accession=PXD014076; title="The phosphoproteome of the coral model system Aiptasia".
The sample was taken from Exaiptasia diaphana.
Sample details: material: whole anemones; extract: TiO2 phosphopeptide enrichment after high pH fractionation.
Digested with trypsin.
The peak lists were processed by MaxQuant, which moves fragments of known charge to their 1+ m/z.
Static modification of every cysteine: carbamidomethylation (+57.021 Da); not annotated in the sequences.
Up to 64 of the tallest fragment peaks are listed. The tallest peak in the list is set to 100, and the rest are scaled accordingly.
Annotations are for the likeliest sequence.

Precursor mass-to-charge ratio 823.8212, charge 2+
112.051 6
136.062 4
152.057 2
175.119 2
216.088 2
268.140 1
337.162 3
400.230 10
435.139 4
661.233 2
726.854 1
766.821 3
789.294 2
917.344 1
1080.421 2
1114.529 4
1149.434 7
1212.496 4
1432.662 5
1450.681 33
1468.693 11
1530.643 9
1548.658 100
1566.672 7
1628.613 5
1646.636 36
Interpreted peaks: 175.119 y1 +R; 400.230 y3 +PQ; 1212.496 y9; 268.140 b2 +[-17.0265]-QR; 435.139 b3 +S[+79.9663]; 661.233 b5 +PE; 789.294 b6 +Q; 917.344 b7 +Q; 1080.421 b8 +Y; 1114.529 y9-H3PO4; 337.162 b3-H3PO4; 1149.434 b9-H3PO4; 1646.636 precursor
Plausible peptides:
1) [-17.0265]-QRS[+79.9663]PEQQYS[+79.9663]PQR | 0.99
Modifications: cyclisation to pyroglutamate on the N-terminus, phosphorylation on S3 and phosphorylation on S9
Mass error: -0.5 ppm
Backbone bonds with an ion: 8 of 11
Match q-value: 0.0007
From protein: CWF21 domain-containing protein (A0A913WSW5)
Organism: Exaiptasia diaphana
Precursor neutral mass: 1645.628 Da
Residues whose order the peaks leave open: Q1-R2, P4-E5, P10-Q11